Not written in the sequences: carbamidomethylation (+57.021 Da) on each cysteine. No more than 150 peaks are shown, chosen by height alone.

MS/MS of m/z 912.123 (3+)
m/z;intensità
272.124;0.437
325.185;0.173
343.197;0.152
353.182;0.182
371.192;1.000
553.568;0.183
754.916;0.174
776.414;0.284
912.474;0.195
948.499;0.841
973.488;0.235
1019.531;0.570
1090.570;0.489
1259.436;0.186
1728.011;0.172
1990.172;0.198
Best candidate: EAAVVMDKQPSASTASAAATATADDVKK
Certainty: about even, 60%
Next best: another sequence or form [about even, 40%]
Precursor neutral mass: 2733.347 Da
Fragment matches: b3 272.124, a4 343.197, b4-H2O 353.182, b4 371.192, y7 776.414, y9 948.499, y10 1019.531, y11 1090.570

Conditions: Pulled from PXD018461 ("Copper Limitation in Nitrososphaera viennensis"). The sample originates from Nitrososphaera viennensis EN76. The sample: strain: EN76; material: cells; treatment: copper limitation (TETA chelator); time: 13 days; extract: TRIzol protein extract. Protein digestion was performed with trypsin. The instrument used was Q Exactive Plus. The peak lists were processed by MaxQuant, which moves fragments of known charge to their 1+ m/z.